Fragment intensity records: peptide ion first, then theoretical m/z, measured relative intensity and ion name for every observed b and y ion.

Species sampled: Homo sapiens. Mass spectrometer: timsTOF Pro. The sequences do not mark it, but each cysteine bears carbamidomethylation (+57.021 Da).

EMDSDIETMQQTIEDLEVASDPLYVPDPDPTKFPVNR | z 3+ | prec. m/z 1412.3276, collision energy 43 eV
289.162, 24% y2;
585.817, 100% y10 2+;
691.260, 86% b6;
741.391, 67% y13 2+;
760.446, 58% y6;
927.991, 66% y16 2+;
958.547, 44% y8;
1052.391, 41% b9;
1357.171, 50% y24 2+;
1413.714, 54% y25 2+

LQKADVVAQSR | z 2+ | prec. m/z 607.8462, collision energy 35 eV
370.245, 88% b3;
390.210, 37% y3;
441.282, 100% b4;
461.247, 71% y4;
560.315, 76% y5;
659.383, 56% y6;
774.410, 51% y7;
845.448, 54% y8;
973.543, 48% y9;
1101.601, 28% y10

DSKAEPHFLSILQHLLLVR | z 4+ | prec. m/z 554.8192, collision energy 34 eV
387.271, 100% y3;
500.355, 57% y4;
513.256, 73% b9 2+;
556.772, 59% b10 2+;
613.440, 34% y5;
652.924, 44% y11 2+;
726.458, 68% y12 2+;
750.498, 17% y6;
765.353, 45% b7;
878.557, 52% y7;
991.641, 31% y8;
1025.505, 8% b9

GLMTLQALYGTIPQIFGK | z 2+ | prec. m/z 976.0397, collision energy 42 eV
351.203, 54% y3;
403.201, 55% b4;
464.287, 38% y4;
516.285, 27% b5;
644.344, 21% b6;
689.398, 37% y6;
715.381, 62% b7;
802.482, 32% y7;
828.465, 21% b8;
903.530, 58% y8;
960.551, 10% y9;
991.528, 22% b9;
1048.550, 58% b10;
1123.615, 100% y10;
1236.699, 31% y11;
1307.736, 50% y12

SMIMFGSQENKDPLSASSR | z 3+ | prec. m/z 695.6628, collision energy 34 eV
262.151, 31% y2;
332.164, 46% b3;
359.198, 66% y7 2+;
420.220, 50% y4;
507.252, 42% y5;
537.781, 97% y10 2+;
610.273, 28% b5;
620.336, 40% y6;
709.847, 47% y13 2+;
717.389, 82% y7;
738.358, 82% y14 2+;
789.868, 71% b14 2+;
811.892, 54% y15 2+;
832.416, 53% y8;
868.903, 66% b16 2+;
877.412, 100% y16 2+;
933.954, 35% y17 2+;
960.511, 6% y9;
1074.554, 15% y10

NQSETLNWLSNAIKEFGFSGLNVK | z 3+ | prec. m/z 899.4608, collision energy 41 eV
246.181, 100% y2;
459.183, 47% b4;
473.308, 54% y4;
613.332, 70% y11 2+;
705.393, 70% y13 2+;
805.930, 11% y15 2+;
821.452, 53% y8;
862.473, 67% y16 2+;
968.520, 64% y9;
973.437, 44% b8;
1012.534, 63% y18 2+;
1119.599, 76% y20 2+;
1184.121, 63% y21 2+;
1227.637, 57% y22 2+;
1275.635, 61% b23 2+

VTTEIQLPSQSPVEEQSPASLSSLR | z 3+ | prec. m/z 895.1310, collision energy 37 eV
415.740, 100% y8 2+;
459.256, 74% y9 2+;
523.285, 72% y10 2+;
652.328, 57% y12 2+;
662.383, 48% y6;
672.356, 64% b6;
733.420, 75% y7;
750.389, 75% y14 2+;
785.440, 34% b7;
793.905, 63% y15 2+;
830.473, 34% y8;
882.493, 44% b8;
917.505, 37% y9;
949.976, 68% y18 2+;
1006.518, 7% y19 2+;
1045.564, 70% y10;
1070.548, 55% y20 2+;
1127.090, 42% y21 2+;
1184.616, 34% b11